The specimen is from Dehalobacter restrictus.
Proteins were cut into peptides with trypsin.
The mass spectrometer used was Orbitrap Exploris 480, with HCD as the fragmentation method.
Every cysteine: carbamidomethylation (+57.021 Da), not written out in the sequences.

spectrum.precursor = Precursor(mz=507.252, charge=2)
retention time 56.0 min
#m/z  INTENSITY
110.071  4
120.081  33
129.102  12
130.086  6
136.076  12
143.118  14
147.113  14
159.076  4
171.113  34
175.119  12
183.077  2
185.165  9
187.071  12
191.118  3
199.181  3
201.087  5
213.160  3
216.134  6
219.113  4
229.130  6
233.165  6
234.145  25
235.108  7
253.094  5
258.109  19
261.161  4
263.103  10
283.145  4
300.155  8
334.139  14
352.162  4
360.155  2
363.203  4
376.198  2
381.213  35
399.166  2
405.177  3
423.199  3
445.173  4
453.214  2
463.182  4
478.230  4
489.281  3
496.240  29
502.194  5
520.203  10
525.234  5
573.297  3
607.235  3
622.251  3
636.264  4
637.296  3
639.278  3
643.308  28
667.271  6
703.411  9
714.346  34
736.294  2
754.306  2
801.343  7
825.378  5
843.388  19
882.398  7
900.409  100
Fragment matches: 147.113 [y1], 234.145 [y2], 381.213 [y3], 496.240 [y4], 643.308 [y5], 714.346 [y6], 843.388 [y7], 900.409 [y8], 171.113 [b2], 300.155 [b3], 129.102 [y1-18], 130.086 [y1-17], 216.134 [y2-18], 363.203 [y3-18], 478.230 [y4-18], 825.378 [y7-18], 882.398 [y8-18], 143.118 [a2], 159.076 [internal-GE-28], 183.077 [internal-EA-18], 187.071 [internal-GE], 191.118 [internal-AF-28], 201.087 [internal-EA], 219.113 [internal-AF], 235.108 [internal-FS], 258.109 [internal-GEA], 263.103 [internal-FD], 334.139 [internal-AFD], 405.177 [internal-GEAF], 463.182 [internal-EAFD], 120.081 [imm F]
Proposed peptide: IGEAFDFSK
Assignment confidence: confident
Lower-ranked matches: -
Chemical formula: C47H68N10O15
Calculated monoisotopic mass: 1012.4866 Da
Explained intensity: 76%
Backbone bonds with an ion: 8 of 8
Source protein: Stage 0 sporulation protein A homolog (GQ588_13725, A0A857DLD9)
Location: 338-346